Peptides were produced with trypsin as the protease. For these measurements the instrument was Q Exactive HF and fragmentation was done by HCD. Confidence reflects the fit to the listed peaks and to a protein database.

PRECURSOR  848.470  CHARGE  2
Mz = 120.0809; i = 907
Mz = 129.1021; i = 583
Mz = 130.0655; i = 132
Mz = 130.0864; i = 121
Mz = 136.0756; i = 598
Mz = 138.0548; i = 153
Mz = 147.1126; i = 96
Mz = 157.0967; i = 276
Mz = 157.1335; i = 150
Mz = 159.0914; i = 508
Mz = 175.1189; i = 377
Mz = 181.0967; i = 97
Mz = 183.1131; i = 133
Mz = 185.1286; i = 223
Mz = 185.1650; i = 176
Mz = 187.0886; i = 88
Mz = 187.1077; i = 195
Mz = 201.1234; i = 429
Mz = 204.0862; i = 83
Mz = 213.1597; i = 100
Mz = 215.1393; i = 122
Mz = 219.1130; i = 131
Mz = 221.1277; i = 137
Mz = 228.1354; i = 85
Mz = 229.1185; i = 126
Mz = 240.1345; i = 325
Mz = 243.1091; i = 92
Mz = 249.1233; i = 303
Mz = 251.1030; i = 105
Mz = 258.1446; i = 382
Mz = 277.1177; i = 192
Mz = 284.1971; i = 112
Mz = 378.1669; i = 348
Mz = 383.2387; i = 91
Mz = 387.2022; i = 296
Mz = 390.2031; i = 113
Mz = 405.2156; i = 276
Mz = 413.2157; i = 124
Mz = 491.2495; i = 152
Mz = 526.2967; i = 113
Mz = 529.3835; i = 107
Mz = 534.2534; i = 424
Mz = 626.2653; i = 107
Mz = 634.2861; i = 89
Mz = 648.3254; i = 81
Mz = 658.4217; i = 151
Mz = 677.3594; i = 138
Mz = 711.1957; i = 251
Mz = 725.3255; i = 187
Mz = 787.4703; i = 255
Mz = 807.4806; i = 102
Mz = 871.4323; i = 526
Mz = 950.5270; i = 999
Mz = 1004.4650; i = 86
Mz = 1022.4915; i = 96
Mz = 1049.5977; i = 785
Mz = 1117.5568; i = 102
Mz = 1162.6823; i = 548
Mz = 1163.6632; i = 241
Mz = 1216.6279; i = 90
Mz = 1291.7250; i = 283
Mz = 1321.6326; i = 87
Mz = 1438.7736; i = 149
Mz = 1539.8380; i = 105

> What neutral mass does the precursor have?
The m/z less the proton mass (1.00728), all multiplied by 2, is 1694.925 Da.

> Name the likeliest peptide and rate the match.
(+43.01)-ITFELVYEELLKR
Probability: 0.85
Could also be: other (confidence 0.15)

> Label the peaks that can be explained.
120.0809 [imm F]; 129.1021 [a1]; 136.0756 [imm Y]; 157.0967 [b1]; 175.1189 [y1]; 185.1650 [internal-LV-CO]; 213.1597 [internal-LV]; 221.1277 [internal-TF-CO]; 240.1345 [b2-H2O]; 249.1233 [internal-TF]; 258.1446 [b2]; 277.1177 [internal-FE]; 378.1669 [internal-TFE]; 387.2022 [b3-H2O]; 390.2031 [internal-FEL]; 405.2156 [b3]; 491.2495 [internal-TFEL]; 529.3835 [y4]; 534.2534 [b4]; 658.4217 [y5]; 787.4703 [y6]; 950.5270 [y7]; 1049.5977 [y8]; 1162.6823 [y9]; 1291.7250 [y10]; 1438.7736 [y11]; 1539.8380 [y12]

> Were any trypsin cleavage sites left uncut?
1, after K12.